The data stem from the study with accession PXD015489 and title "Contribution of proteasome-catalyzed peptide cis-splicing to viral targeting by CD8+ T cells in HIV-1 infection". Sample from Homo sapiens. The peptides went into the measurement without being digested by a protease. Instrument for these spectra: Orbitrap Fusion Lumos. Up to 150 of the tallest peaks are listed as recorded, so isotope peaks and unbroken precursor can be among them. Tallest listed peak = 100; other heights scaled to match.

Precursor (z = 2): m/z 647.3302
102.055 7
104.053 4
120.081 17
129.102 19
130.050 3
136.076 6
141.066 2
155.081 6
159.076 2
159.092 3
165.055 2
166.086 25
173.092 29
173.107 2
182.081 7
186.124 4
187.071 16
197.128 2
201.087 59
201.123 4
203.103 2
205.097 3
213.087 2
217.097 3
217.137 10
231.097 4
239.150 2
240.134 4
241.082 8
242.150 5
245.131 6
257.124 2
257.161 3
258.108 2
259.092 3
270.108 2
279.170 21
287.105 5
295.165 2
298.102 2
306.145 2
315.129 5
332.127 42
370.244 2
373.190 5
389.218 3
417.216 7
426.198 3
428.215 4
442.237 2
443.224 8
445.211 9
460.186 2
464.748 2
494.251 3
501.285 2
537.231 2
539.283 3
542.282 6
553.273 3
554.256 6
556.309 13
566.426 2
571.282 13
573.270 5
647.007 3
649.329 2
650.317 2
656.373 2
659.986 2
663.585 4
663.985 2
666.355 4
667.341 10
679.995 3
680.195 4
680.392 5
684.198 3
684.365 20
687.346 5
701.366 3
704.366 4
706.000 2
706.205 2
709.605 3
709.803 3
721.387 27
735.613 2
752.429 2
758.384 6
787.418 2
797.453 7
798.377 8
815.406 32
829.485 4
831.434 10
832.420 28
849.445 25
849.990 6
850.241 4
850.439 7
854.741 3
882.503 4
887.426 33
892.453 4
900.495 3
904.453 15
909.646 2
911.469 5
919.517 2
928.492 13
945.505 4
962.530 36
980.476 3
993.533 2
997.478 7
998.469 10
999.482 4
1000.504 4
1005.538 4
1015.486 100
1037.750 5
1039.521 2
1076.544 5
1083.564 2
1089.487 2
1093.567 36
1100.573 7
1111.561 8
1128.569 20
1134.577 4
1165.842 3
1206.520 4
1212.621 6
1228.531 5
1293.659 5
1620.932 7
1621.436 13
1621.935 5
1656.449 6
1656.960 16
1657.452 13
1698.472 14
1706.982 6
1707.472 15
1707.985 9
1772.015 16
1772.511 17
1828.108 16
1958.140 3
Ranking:
* AEMIQKGEQLF, probability 0.99
Elemental formula: C57H92N14O18S; Monoisotopic mass: 1292.6435 Da; Explained intensity: 53%; Bond coverage: 9 of 10; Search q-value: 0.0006; Protein: Sphingomyelin phosphodiesterase 4 (SMPD4, Q9NXE4); Location: 518-528
Ions assigned: 166.086: y1+ | 279.170: y2+ | 721.387: y6+ | 849.445: y7+ | 962.530: y8+ | 1093.567: y9+ | 201.087: b2+ | 332.127: b3+ | 445.211: b4+ | 573.270: b5+ | 701.366: b6+ | 758.384: b7+ | 887.426: b8+ | 1015.486: b9+ | 1128.569: b10+ | 389.218: y3-H2O+ | 704.366: y6-NH3+ | 831.434: y7-H2O+ | 832.420: y7-NH3+ | 945.505: y8-NH3+ | 1076.544: y9-NH3+ | 997.478: b9-H2O+ | 998.469: b9-NH3+ | 173.092: a2+ | 417.216: a4+ | 1100.573: a10+ | 159.076: int. GE-CO | 186.124: int. KG | 187.071: int. GE | 217.137: int. MI-CO | 242.150: int. IQ | 245.131: int. MI | 257.161: int. QK | 258.108: int. EQ | 315.129: int. GEQ | 370.244: int. IQK | 373.190: int. MIQ | 428.215: int. GEQL | 443.224: int. QKGE | 501.285: int. MIQK | 102.055: immonium E | 104.053: immonium M | 120.081: immonium F